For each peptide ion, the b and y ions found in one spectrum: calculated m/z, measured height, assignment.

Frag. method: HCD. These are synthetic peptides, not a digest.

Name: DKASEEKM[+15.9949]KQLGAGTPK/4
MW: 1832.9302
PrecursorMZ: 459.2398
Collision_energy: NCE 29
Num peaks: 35
147.1128 7 y1
237.1396 2 y5++
244.1292 14 b2
244.1656 44 y2
315.1663 9 b3
322.1923 4 y7++
330.6454 1 b6++
345.2133 2 y3
386.2216 2 y8++
392.2253 5 y11+++
397.8607 7 b10+++
402.2347 17 y4
435.2395 27 y12+++
473.2718 28 y5
478.2415 3 b13+++
478.2537 3 y13+++
507.2643 13 y14+++
523.7868 16 y10++
530.2933 90 y6
530.9434 100 y15+++
532.2581 28 b9++
563.2822 4 b16+++
573.6417 5 y16+++
587.8343 5 y11++
596.2874 13 b10++
643.3774 32 y7
652.3556 5 y12++
652.8294 6 b11++
660.2835 4 b6
681.3401 3 b12++
716.8768 4 y13++
745.3694 4 b14++
771.4359 3 y8
795.8932 5 b15++
795.9114 5 y15++

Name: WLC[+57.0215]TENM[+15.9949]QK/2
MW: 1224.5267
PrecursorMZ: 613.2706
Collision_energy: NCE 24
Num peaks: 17
147.1128 3 y1
275.1714 2 y2
300.1707 36 b2
422.2068 3 y3
460.2013 13 b3
463.6890 19 y7++
520.2310 5 y8++
536.2497 10 y4
561.2490 1 b4
665.2923 9 y5
690.2916 1 b5
766.3400 29 y6
804.3345 1 b6
926.3706 100 y7
951.3699 1 b7
1039.4547 15 y8
1079.4285 1 b8

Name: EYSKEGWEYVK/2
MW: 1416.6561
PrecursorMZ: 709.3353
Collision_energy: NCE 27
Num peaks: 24
147.1128 74 y1
246.1812 43 y2
293.1132 33 b2
380.1452 10 b3
409.2445 43 y3
505.2167 2 b8++
508.2402 10 b4
519.7664 27 y8++
538.2871 21 y4
563.2824 100 y9++
586.7484 7 b9++
637.2828 22 b5
644.8140 54 y10++
694.3043 7 b6
724.3665 11 y5
781.3879 81 y6
880.3835 15 b7
910.4305 86 y7
1009.4261 18 b8
1038.5255 29 y8
1125.5575 61 y9
1172.4895 18 b9
1271.5579 14 b10
1288.6208 2 y10